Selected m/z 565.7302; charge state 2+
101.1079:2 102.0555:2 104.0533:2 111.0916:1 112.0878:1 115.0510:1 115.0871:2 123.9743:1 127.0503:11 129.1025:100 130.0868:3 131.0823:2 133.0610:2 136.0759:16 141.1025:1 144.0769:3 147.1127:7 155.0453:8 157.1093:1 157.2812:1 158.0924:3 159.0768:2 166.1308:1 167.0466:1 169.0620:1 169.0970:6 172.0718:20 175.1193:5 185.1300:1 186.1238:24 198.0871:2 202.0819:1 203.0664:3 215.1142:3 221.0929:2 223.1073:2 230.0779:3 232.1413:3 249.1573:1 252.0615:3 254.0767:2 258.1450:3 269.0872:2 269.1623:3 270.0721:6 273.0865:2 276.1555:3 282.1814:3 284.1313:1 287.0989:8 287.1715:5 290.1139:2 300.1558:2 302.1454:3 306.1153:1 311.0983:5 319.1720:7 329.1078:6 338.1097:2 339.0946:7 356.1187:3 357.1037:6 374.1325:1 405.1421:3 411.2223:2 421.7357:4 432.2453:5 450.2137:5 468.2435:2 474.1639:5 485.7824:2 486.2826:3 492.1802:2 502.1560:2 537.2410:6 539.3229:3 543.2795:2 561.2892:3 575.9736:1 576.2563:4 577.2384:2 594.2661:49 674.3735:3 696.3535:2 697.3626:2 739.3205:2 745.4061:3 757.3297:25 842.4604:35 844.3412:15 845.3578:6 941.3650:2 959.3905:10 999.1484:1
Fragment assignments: 175.1193 -> y(1) +R; 232.1413 -> y(2) +G; 319.1720 -> y(3) +S; 450.2137 -> y(4) +M; 537.2410 -> y(5) +S; 594.2661 -> y(6) +G; 757.3297 -> y(7) +Y; 959.3905 -> y(9) +DS; 172.0718 -> b(2) +GN; 287.0989 -> b(3) +D; 374.1325 -> b(4) +S; 157.1093 -> y(1)-H2O; 158.0924 -> y(1)-NH3; 215.1142 -> y(2)-NH3; 302.1454 -> y(3)-NH3; 576.2563 -> y(6)-H2O; 577.2384 -> y(6)-NH3; 739.3205 -> y(7)-H2O; 155.0453 -> b(2)-NH3; 269.0872 -> b(3)-H2O; 270.0721 -> b(3)-NH3; 356.1187 -> b(4)-H2O; 357.1037 -> b(4)-NH3; 144.0769 -> a(2); 104.0533 -> M immonium; 112.0878 -> R-NH3 immonium; 136.0759 -> Y immonium
First choice: GNDSYGSMSGR
Reliability: near certain
PTMs: none
Formula: C43H67N15O19S
Theoretical neutral mass: 1129.4458 Da
Error: +0.0 ppm
Intensity explained: 37%
Cleavages seen: 9 of 10
Precursor neutral mass: 1129.446 Da
Cleavage: one end was not made by the enzyme
Residues the ladder does not order: G1-N2

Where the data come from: Proteolysis was carried out with trypsin. Instrument: Q Exactive HF, HCD.